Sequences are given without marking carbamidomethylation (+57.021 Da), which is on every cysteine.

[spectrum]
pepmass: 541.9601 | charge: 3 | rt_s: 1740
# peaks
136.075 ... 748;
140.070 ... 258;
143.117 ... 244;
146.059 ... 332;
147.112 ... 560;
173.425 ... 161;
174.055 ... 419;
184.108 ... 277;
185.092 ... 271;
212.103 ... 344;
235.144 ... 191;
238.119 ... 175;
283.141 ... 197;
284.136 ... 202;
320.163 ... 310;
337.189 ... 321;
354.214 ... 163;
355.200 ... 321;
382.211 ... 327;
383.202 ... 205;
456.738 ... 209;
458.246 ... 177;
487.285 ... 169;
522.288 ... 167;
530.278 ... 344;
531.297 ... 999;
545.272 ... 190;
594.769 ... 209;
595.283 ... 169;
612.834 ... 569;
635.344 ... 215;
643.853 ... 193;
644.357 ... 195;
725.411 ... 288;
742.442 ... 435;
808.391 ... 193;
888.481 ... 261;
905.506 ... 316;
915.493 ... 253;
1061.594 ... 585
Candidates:
* QTAVYPNRFPLW[Trp->Kynurenin]K [0.35]
* anything else [0.65]
Measured neutral mass: 1622.858 Da
Fragment ions: y8++ at 531.297, imm Y at 136.075, y8 at 1061.594, y9++ at 612.834, y1 at 147.112, b9-H2O++ at 530.278, b2-H2O at 212.103, b4-H2O at 382.211, y2 at 337.189, y2-NH3 at 320.163, PNRFPL internal at 725.411, b11-H2O++ at 635.344, b8-H2O++ at 456.738, b3-H2O at 283.141, b11++ at 644.357, b5-H2O at 545.272

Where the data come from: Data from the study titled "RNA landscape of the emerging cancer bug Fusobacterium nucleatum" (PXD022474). This sample is of Fusobacterium nucleatum subsp. nucleatum ATCC 23726 origin. Conditions of this sample: strain: ATCC 23726. The proteins underwent trypsin digestion. Which instrument and fragmentation? Orbitrap Fusion and HCD.